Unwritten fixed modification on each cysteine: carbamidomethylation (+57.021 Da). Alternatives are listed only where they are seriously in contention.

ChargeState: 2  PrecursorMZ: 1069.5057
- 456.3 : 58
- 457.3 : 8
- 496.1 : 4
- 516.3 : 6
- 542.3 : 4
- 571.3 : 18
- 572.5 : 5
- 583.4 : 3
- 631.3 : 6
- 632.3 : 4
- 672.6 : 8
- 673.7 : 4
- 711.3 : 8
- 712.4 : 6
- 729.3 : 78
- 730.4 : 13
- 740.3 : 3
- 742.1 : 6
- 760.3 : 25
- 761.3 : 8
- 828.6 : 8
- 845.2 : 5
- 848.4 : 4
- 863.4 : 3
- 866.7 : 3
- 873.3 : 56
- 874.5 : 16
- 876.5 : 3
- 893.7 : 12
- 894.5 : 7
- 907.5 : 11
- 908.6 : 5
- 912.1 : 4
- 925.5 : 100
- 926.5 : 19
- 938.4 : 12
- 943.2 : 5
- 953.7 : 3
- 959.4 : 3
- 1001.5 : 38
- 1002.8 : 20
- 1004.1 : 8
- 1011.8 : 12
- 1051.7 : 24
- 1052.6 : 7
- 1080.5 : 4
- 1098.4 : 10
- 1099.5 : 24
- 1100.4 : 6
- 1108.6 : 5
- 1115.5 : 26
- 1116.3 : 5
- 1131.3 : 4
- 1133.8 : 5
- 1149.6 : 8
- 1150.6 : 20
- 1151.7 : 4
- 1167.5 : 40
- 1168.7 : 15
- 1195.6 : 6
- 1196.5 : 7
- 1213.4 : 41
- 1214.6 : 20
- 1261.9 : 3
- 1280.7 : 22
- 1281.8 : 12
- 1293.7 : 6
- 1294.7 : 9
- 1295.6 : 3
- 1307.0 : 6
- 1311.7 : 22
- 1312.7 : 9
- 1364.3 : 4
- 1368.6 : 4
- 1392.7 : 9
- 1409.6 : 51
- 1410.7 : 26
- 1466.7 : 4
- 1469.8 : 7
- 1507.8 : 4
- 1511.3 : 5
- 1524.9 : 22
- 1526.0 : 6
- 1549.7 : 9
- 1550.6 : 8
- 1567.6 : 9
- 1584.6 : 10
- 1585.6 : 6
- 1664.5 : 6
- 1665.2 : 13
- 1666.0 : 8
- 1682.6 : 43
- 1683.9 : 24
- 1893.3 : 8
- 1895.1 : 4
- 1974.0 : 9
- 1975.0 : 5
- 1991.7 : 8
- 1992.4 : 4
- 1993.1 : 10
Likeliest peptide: AFDS[+79.9663]LDEIQNPVGTDPLVK (prob. 0.99)
Modifications: phosphorylation on S4; Measured neutral mass: 2136.997 Da; Order not fixed by the main ion series: A1-L5, D6-E7, V12-G13, P16-V18
Marked peaks:
  925.5 y9
  729.3 y7 or b6
  456.3 y4
  873.3 b8-98
  1409.6 b12 or y13
  1682.6 b15
  1213.4 b10
  1167.5 y11
  1001.5 b9-98
  1115.5 b10-98
  760.3 b7-98
  1099.5 b9
  1524.9 y14
  1280.7 y12
  1311.7 b12-98
  1214.6 b10 M+1
  1150.6 y11-17
  926.5 y9 M+1
  571.3 y5
  1168.7 y11 M+1
  1281.8 y12 M+1
  907.5 y9-18
  1584.6 b15-98
  1392.7 y13-17 or b12-17
  1312.7 b12-98 M+1
  1974.0 b18-18
  1549.7 b14-18
  1567.6 b14
  711.3 b6-18 or y7-18
  828.6 y8
  1991.7 b18
  761.3 b7-98 M+1
  457.3 y4 M+1
  672.6 y6
  1149.6 y11-18
  1196.5 b10-17
  1469.8 b14-98
  1585.6 b15-98 M+1
  1195.6 b10-18
  631.3 b6-98
  1100.4 b9 M+1
  516.3 b5-98
  1526.0 y14 M+1
  943.2 a8
  1116.3 b10-98 M+1
  572.5 y5 M+1
  1151.7 y11-17 M+1
  1466.7 b13
  673.7 y6 M+1
  1507.8 y14-17
  1368.6 b13-98

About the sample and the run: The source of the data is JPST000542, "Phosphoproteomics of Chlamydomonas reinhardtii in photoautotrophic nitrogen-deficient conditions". The sample: organism: Chlamydomonas reinhardtii; material: cells; genotype: wild type; medium: photoautotrophic, nitrogen-deficient, air with 5% CO2. Proteolytic enzyme: trypsin. The experiment used LTQ Orbitrap as its mass spectrometer. Fragment m/z values are accurate only to about 0.5.